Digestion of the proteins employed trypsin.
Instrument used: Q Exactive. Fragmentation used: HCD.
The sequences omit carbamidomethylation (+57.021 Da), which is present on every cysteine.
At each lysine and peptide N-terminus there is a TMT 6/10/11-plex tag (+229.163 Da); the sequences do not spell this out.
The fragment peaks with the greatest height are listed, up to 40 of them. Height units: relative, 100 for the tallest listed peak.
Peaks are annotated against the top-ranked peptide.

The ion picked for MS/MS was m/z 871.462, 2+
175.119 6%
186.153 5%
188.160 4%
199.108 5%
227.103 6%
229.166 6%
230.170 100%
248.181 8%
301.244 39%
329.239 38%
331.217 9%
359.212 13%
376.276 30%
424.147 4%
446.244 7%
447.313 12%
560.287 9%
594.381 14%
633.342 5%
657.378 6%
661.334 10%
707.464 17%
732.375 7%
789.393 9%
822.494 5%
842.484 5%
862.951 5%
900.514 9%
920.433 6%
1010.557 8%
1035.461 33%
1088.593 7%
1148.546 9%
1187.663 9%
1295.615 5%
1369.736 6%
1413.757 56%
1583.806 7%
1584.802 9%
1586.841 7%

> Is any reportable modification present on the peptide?
No, none.

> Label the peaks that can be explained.
376.276	y1
447.313	y2
594.381	y3
707.464	y4
822.494	y5
1010.557	y7
359.212	b1
446.244	b2
560.287	b3
661.334	b4
732.375	b5
789.393	b6
920.433	b7
1035.461	b8
1148.546	b9
1295.615	b10
331.217	a1
633.342	a4
862.951	precursor-NH3^2+
230.170	whole tag

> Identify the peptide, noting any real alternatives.
ESNTAGMDIFAK
Confidence in the match: confident
Also possible: n/a

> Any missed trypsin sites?
The peptide contains none.

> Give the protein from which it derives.
Chloride intracellular channel protein 4 (CLIC4, Q9Y696), residues 113 to 124.

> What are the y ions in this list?
y1, y2, y3, y4, y5 and y7.